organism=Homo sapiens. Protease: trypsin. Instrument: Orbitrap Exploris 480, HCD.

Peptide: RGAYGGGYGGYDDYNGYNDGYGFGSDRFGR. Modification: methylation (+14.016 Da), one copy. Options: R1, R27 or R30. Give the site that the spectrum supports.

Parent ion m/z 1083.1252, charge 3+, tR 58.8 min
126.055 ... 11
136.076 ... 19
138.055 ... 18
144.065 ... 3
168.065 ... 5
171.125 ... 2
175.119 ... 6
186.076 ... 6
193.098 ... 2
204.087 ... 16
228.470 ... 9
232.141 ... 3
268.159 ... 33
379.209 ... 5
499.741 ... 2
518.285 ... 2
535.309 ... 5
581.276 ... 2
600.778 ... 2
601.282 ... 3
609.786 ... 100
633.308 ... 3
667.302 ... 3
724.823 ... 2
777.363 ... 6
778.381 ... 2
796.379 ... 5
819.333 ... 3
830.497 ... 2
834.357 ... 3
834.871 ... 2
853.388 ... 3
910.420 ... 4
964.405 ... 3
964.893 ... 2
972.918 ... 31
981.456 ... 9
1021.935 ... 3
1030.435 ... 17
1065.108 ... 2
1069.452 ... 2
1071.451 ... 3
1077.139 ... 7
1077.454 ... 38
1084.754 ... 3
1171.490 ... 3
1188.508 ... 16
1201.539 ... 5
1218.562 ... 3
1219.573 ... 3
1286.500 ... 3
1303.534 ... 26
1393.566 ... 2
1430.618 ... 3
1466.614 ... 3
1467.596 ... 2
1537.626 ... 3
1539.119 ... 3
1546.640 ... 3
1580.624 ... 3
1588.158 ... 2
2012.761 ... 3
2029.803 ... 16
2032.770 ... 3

With the modification at R1, the peptide reads R[+14.0157]GAYGGGYGGYDDYNGYNDGYGFGSDRFGR. The signal assigned to y4^2+ at 268.159, y11^2+ at 609.786 and y17^2+ at 972.918 is compatible with R1 and not with R27. There is a fit between y4^2+ at 268.159, y11^2+ at 609.786 and y17^2+ at 972.918 and R1, and none between y4^2+ at 268.159, y11^2+ at 609.786 and y17^2+ at 972.918 and R30.

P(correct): 0.90
Fragment annotation:
y1	175.119
y2	232.141
y3	379.209
y4	535.309
y4^2+	268.159
y9^2+	499.741
y10^2+	581.276
y11	1218.562
y11^2+	609.786
y12^2+	667.302
y15^2+	834.357
y17^2+	972.918
y18^2+	1030.435
y26^2+	1393.566
y29^2+	1539.119
b7	633.308
b8	796.379
b9	853.388
b10	910.420
b12	1188.508
b13	1303.534
b14	1466.614
b15	1580.624
b16^2+	819.333
b19	2029.803
y4-17	518.285
y7-17	777.363
y9-17	981.456
y11-17	1201.539
y11-18^2+	600.778
y11-17^2+	601.282
y13-17	1430.618
y17-17^2+	964.405
y18-17^2+	1021.935
b12-17	1171.490
b13-17	1286.500
b19-17	2012.761
prec-18^3+	1077.139
prec-17^3+	1077.454
Imm-Y	136.076
y11 isotope	1219.573